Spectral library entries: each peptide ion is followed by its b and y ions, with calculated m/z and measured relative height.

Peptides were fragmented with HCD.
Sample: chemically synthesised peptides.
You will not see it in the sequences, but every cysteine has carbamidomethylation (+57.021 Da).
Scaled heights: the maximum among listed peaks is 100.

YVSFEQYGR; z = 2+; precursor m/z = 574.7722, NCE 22
• 175.1190 1 <y1>
• 232.1404 3 <y2>
• 263.1390 41 <b2>
• 326.6561 1 <y5^2>
• 350.1711 7 <b3>
• 395.2037 4 <y3>
• 400.1903 1 <y6^2>
• 443.7063 7 <y7^2>
• 493.2405 2 <y8^2>
• 497.2395 1 <b4>
• 523.2623 6 <y4>
• 626.2820 2 <b5>
• 652.3049 11 <y5>
• 754.3406 1 <b6>
• 799.3734 10 <y6>
• 886.4053 100 <y7>
• 917.4039 1 <b7>
• 974.4254 1 <b8>
• 985.4738 4 <y8>

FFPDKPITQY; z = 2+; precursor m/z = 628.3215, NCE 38
• 182.0812 45 <y1>
• 295.1441 21 <b2>
• 310.1397 19 <y2>
• 411.1874 30 <y3>
• 423.2314 5 <b7^2>
• 481.2531 19 <y8^2>
• 621.3243 100 <y5>
• 749.4192 29 <y6>
• 864.4462 22 <y7>
• 961.4989 58 <y8>

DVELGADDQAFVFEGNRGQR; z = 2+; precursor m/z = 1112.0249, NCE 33
• 175.1190 13 <y1>
• 215.1026 11 <b2>
• 344.1452 15 <b3>
• 360.1990 7 <y3>
• 514.2507 3 <b5>
• 640.8284 7 <y11^2>
• 687.3645 15 <y6>
• 704.8577 100 <y12^2>
• 762.3711 61 <y13^2>
• 819.8846 4 <y14^2>
• 883.9139 9 <y16^2>
• 940.4559 24 <y17^2>
• 963.4755 4 <y8>
• 1004.9772 7 <y18^2>
• 1054.5115 46 <y19^2>